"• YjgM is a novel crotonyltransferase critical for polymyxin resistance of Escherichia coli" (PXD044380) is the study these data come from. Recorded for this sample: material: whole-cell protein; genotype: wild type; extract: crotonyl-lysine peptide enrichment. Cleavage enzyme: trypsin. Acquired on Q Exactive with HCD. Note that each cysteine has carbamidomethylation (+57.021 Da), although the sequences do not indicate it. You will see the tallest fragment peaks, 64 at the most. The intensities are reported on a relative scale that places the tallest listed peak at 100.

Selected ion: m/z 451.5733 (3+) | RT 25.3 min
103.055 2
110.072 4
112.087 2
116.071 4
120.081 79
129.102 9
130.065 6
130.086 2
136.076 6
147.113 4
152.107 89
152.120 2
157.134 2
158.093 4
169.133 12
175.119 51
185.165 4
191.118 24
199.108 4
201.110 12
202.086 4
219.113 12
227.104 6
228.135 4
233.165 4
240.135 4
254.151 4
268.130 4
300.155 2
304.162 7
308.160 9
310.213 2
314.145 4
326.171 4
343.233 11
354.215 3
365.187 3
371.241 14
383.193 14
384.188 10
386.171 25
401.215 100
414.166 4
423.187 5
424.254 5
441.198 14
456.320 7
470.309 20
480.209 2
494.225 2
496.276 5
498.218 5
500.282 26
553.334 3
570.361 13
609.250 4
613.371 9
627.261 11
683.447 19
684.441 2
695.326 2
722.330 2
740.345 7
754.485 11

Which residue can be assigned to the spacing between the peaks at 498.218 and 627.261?
Measured gap 129.043 versus residue mass 129.043: a match to glutamate (E).

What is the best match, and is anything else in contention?
DEK(cr)GELLVPER [99%]

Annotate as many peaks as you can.
112.087: imm. R-NH3 | 158.093: y1-NH3 | 175.119: y1 | 201.110: y3++ | 300.155: internal GEL | 304.162: y2 | 308.160: internal VPE-H2O | 310.213: internal LVP | 326.171: internal VPE | 383.193: internal EK(cr)G | 384.188: y3-NH3 | 401.215: y3 | 423.187: b3-H2O | 441.198: b3 | 480.209: b4-H2O | 496.276: internal K(cr)GEL | 498.218: b4 | 500.282: y4 | 609.250: b5-H2O | 613.371: y5 | 627.261: b5 | 722.330: b6-H2O | 740.345: b6

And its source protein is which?
Type II NADH:quinone oxidoreductase (ndh, P00393), residues 101 to 111.

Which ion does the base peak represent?
m/z 401.215 is assigned as y3, that is, the last 3 residues (PER), charge 1+.